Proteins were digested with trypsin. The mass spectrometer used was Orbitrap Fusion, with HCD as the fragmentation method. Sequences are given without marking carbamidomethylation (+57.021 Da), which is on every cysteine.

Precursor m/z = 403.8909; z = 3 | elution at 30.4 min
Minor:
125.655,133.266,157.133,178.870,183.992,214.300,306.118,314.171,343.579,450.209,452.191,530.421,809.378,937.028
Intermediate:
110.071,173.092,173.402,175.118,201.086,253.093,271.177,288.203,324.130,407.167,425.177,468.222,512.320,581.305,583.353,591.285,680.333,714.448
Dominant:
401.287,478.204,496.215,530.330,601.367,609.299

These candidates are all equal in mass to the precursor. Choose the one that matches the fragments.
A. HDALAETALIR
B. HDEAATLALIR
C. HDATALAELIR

C, that is, HDATALAELIR. The number of matched b and y ions is 6 for A, 5 for B and 13 for C.

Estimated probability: 99%
Labelled peaks: 175.12 (y1), 288.20 (y2), 401.29 (y3), 530.33 (y4), 601.37 (y5), 714.45 (y6), 253.09 (b2), 324.13 (b3), 425.18 (b4), 496.22 (b5), 609.30 (b6), 680.33 (b7), 809.38 (b8), 271.18 (y2-NH3), 512.32 (y4-H2O), 583.35 (y5-H2O), 306.12 (b3-H2O), 407.17 (b4-H2O), 478.20 (b5-H2O), 591.29 (b6-H2O), 468.22 (a5), 581.31 (a6), 173.09 (int AT), 201.09 (int AE), 314.17 (int LAE), 110.07 (H immonium)